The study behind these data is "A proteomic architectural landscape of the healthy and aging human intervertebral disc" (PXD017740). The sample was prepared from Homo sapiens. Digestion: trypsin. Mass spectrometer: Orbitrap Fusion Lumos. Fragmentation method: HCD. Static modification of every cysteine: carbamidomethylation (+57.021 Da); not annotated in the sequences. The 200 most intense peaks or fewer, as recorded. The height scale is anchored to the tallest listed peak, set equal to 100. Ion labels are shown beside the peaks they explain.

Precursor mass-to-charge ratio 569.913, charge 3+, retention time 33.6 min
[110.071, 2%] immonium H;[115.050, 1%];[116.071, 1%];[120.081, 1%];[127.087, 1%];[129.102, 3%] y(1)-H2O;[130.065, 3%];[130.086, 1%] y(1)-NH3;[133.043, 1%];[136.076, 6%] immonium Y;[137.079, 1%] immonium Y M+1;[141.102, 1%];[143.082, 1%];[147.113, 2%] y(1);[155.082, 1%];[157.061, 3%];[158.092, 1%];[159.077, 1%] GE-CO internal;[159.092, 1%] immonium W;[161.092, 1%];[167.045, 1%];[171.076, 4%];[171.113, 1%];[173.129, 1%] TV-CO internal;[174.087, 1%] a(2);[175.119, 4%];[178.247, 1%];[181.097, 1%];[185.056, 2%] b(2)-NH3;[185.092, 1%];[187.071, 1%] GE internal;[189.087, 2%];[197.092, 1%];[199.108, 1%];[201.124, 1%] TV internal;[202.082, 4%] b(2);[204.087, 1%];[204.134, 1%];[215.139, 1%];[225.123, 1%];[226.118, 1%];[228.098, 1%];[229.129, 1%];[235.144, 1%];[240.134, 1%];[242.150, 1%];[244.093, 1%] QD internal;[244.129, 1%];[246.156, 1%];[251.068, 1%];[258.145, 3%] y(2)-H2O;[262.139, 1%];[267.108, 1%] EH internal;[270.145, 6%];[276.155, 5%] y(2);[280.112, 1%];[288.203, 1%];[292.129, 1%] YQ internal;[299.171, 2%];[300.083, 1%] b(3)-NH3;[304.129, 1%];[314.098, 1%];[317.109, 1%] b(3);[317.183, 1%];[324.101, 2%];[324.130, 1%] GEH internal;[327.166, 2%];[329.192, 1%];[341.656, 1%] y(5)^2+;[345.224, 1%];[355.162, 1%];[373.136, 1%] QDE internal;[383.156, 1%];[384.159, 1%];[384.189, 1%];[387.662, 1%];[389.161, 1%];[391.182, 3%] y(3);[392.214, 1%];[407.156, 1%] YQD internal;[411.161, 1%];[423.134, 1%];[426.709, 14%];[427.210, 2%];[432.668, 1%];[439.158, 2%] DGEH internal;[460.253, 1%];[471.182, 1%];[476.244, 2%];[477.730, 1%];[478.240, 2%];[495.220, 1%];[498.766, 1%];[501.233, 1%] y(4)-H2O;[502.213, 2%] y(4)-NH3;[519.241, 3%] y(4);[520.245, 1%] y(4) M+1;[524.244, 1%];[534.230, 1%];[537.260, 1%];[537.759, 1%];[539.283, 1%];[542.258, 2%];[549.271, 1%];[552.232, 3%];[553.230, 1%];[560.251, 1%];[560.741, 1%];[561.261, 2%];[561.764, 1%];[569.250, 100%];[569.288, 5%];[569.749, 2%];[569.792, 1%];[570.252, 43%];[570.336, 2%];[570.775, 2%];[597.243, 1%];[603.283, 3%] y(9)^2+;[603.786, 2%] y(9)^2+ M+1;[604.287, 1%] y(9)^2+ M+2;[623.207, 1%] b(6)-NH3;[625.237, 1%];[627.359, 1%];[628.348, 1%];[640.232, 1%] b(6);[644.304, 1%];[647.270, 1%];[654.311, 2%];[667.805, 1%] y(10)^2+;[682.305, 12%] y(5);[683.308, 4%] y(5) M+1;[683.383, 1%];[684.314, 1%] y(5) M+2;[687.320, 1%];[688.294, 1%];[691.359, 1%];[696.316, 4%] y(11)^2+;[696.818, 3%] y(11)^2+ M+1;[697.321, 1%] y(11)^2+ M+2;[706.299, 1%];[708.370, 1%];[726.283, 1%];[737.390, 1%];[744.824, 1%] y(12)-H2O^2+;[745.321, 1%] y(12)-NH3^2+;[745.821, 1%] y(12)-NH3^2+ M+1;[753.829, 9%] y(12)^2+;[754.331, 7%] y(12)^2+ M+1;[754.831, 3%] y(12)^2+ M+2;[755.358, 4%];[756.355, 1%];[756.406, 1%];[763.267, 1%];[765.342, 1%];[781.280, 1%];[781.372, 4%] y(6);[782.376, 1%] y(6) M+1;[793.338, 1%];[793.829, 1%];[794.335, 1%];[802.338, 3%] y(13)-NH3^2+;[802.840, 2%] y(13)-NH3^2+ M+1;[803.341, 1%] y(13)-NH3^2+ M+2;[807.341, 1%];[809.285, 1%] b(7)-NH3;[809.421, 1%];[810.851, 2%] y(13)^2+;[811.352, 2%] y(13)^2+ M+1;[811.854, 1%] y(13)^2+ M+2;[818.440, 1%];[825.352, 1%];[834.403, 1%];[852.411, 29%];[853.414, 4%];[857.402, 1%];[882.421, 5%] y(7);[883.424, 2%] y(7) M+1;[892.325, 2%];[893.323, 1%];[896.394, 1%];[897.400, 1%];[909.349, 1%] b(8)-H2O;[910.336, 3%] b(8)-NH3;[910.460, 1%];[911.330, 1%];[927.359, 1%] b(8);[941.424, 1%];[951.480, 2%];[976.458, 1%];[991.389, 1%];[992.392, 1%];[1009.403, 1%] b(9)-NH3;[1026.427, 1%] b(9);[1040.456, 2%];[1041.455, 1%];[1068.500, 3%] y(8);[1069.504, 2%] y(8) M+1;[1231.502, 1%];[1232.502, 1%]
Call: SNDGEHWTVYQDEK
Confidence: 99%
Modifications: none; Molecular formula: C73H102N20O28; Theoretical neutral mass: 1706.7172 Da; Bond coverage: 13 of 13; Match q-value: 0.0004; Organism: Homo sapiens; Neutral mass: 1706.717 Da; Termini: one end was not made by the enzyme; Residues the ladder does not order: none